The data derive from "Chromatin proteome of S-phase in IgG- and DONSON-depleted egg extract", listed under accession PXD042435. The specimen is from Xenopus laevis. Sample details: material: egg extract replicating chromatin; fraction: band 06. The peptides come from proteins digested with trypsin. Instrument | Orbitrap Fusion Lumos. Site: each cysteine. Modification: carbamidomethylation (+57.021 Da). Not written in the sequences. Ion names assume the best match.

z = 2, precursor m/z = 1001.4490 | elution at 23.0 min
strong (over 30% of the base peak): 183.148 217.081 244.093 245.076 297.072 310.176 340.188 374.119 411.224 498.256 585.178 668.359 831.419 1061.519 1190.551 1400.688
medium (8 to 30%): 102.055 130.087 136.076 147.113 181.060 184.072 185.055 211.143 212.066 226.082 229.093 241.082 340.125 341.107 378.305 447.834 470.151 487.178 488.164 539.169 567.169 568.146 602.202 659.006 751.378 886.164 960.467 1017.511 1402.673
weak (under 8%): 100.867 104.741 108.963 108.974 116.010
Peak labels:
y1	147.113
y2	310.176
y3	411.224
y4	498.256
y6	668.359
y7	831.419
y8	960.467
y9	1061.519
y10	1190.551
y12	1400.688
b2	245.076
b3	374.119
b4	488.164
b5	602.202
y1-NH3	130.087
b4-H2O	470.151
b5-NH3	585.178
a2	217.081
internal PL-CO	183.148
internal PL	211.143
internal EN-H2O	226.082
internal NN	229.093
internal EN	244.093
internal PLE	340.188
internal EENN	487.178
immonium E	102.055
immonium Y	136.076
ID: DEENNPLETEYGLSTYK [99%]
Modified residues: none; Elemental formula: C86H128N20O35; Taxon: Xenopus laevis; Observed mass: 2000.883 Da